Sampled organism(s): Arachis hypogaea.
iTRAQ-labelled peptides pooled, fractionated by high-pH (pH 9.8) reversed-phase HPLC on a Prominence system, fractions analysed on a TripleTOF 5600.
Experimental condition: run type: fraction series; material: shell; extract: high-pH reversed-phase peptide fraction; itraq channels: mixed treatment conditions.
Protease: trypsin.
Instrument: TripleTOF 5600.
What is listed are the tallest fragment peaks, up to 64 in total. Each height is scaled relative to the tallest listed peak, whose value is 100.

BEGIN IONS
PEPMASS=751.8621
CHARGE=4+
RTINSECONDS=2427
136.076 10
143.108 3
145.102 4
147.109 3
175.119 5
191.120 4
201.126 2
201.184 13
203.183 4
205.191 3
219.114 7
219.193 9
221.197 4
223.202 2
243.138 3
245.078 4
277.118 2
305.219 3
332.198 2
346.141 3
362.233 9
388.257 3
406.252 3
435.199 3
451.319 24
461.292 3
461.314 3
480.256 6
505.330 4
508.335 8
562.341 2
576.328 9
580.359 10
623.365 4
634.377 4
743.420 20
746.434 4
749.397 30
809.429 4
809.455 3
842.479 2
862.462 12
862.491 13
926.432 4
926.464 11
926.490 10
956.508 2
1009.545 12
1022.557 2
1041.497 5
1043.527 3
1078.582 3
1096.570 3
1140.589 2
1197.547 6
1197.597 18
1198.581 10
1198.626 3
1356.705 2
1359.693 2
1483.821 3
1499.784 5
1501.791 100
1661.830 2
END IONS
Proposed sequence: (itraq8)-TVEDIFSSGTGEFDEDEVYEK(itraq8)
Confidence: very high, 99%
Modifications: an iTRAQ 8-plex tag on the N-terminus and an iTRAQ 8-plex tag on K21
Elemental formula: C118[13C]14H198N28[15N]2O49
Theoretical neutral mass: 3003.4334 Da
Matched intensity: 35%
Bonds covered: 11 of 20
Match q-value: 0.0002
Assigned peaks:
- immonium Y, 136.076
- b1, 406.252
- y1, 451.319
- b2, 505.330
- y2-H2O, 562.341
- y2, 580.359
- b3, 634.377
- y3, 743.420
- b4, 749.397
- y4, 842.479
- b5, 862.491
- b6, 1009.545
- b7-H2O, 1078.582
- b7, 1096.570
- y7-H2O, 1197.597
- y7-NH3, 1198.581